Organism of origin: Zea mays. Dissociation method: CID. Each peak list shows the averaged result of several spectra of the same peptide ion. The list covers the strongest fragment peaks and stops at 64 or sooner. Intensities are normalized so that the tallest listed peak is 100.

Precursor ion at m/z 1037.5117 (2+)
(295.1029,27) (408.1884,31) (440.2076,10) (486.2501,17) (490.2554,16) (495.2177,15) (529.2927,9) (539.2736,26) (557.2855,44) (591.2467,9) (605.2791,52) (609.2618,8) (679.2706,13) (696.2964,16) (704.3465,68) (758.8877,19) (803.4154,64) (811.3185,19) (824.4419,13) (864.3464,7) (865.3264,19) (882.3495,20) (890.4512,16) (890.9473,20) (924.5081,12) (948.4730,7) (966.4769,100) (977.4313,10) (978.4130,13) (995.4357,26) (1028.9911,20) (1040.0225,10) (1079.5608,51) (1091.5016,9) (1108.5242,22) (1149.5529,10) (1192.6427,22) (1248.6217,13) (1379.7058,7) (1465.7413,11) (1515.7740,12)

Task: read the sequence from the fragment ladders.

The precursor at m/z 1037.5117 with charge 2+ has a neutral mass of 2073.009 Da.

y series, reading in from the C-terminus, initial value water plus a proton (19.018):
y? 490.2554: +471.2376 = an unread stretch
y? 605.2791: +115.0237 = D
y? 704.3465: +99.0674 = V
y? 803.4154: +99.0689 = V
y? 966.4769: +163.0615 = Y
y? 1079.5608: +113.0839 = L/I
y? 1192.6427: +113.0819 = L/I
y? 1465.7413: +273.0986 = maybe S + W; order not shown
Remaining mass between the last y ion and MH+: 608.27 = an unread stretch

Reading from the N-terminal end, the b series starts at a proton (1.007):
b2 295.1029: +294.0956 = maybe F + M(+15.99), or M + Y; order not shown
b3 408.1884: +113.0855 = L/I
b4 495.2177: +87.0293 = S
b5 609.2618: +114.0441 = N
b6 696.2964: +87.0346 = S
b7 811.3185: +115.0221 = D
b8 882.3495: +71.0310 = A
b9 995.4357: +113.0862 = L/I
b10 1108.5242: +113.0885 = L/I

From these steps alone: [gap 294.0956]LSNSDALLYVVD[gap 471.2376]. L is written for L/I.

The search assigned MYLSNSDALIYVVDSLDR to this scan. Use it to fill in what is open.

294.0956 = MY (calculated 294.104)
471.2376 = SLDR (calculated 471.244)
Total: 2073.009 Da calculated, 2073.009 Da from the precursor.

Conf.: almost certain, 99%
Peak annotations: 490.2554 [y4], 605.2791 [y5], 704.3465 [y6], 803.4154 [y7], 966.4769 [y8], 1079.5608 [y9], 1192.6427 [y10], 1465.7413 [y13], 890.4512 [y16++], 295.1029 [b2], 408.1884 [b3], 495.2177 [b4], 609.2618 [b5], 696.2964 [b6], 811.3185 [b7], 882.3495 [b8], 995.4357 [b9], 1108.5242 [b10], 948.4730 [y8-H2O], 591.2467 [b5-H2O], 679.2706 [b6-NH3], 864.3464 [b8-H2O], 865.3264 [b8-NH3], 977.4313 [b9-H2O], 978.4130 [b9-NH3], 1091.5016 [b10-NH3], 1028.9911 [prec-NH3++], 890.9473 [y16++ M+1]